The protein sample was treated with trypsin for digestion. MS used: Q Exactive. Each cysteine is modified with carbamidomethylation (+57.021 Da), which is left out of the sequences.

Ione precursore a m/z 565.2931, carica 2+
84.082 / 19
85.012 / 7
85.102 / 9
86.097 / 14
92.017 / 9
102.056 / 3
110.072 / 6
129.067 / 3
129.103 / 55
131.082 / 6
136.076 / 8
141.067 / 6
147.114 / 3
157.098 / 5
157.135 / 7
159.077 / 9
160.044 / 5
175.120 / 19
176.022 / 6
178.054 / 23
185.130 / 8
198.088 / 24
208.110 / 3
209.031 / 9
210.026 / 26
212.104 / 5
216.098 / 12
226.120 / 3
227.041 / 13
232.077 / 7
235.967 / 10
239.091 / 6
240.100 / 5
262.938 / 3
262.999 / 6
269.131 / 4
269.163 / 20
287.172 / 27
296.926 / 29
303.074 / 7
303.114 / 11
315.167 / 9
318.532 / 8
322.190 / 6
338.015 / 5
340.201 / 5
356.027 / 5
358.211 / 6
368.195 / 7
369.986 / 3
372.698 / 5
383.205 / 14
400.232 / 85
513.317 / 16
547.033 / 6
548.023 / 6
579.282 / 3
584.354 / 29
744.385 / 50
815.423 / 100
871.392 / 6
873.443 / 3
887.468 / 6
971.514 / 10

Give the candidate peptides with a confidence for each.
GTGVACAIPQR
Match probability: 99%

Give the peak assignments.
86.097 (imm(L/I)), 129.103 (GV-CO internal), 131.082 (a2+), 141.067 (b2-H2O+), 157.098 (GV internal), 157.135 (AI-CO internal), 159.077 (b2+), 175.120 (y1+), 185.130 (AI internal), 198.088 (b3-H2O+), 216.098 (b3+), 226.120 (PQ internal), 232.077 (AC internal), 287.172 (a4+), 303.114 (ACA internal), 315.167 (b4+), 368.195 (b5-H2O+), 372.698 (y6++), 383.205 (y3-NH3+), 400.232 (y3+), 513.317 (y4+), 584.354 (y5+), 744.385 (y6+), 815.423 (y7+), 971.514 (y9+)

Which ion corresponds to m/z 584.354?
The peak at m/z 584.354 comes from y5+, that is, the last 5 residues (AIPQR), charge 1+.

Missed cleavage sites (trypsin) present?
No, none.

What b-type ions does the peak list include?
b2, b3 and b4.

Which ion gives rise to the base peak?
You are looking at y7+ at m/z 815.423, which corresponds to the last 7 residues (ACAIPQR), charge 1+.